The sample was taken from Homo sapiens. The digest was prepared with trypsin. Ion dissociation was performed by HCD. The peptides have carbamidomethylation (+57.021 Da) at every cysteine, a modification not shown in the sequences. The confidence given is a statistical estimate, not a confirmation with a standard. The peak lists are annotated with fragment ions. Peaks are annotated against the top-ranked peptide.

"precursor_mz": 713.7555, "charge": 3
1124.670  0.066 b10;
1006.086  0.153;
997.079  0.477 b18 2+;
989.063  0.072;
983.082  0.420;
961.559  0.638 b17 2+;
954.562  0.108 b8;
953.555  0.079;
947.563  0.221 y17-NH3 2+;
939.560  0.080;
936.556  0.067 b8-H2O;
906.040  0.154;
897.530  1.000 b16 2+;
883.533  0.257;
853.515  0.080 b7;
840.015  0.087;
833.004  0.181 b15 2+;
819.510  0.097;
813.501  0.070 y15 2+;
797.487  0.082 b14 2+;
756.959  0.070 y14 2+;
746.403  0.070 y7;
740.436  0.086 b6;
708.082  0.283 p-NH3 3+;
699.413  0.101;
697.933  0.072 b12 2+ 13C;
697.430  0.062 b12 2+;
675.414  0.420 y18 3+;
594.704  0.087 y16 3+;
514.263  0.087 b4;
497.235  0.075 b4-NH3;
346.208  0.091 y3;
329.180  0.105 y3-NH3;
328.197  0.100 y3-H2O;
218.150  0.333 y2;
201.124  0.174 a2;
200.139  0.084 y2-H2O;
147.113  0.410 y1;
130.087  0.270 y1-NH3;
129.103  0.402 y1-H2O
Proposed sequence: DLERILLTLGIRLSAEQAK
Match confidence: 99%
Other contenders: none
PTMs: none
Molecular formula: C94H167N27O29
Monoisotopic mass: 2138.2423 Da
Intensity explained: 81%
Stretches of unproven order: L2-E3, L9-G10, I11-R12, L13-S14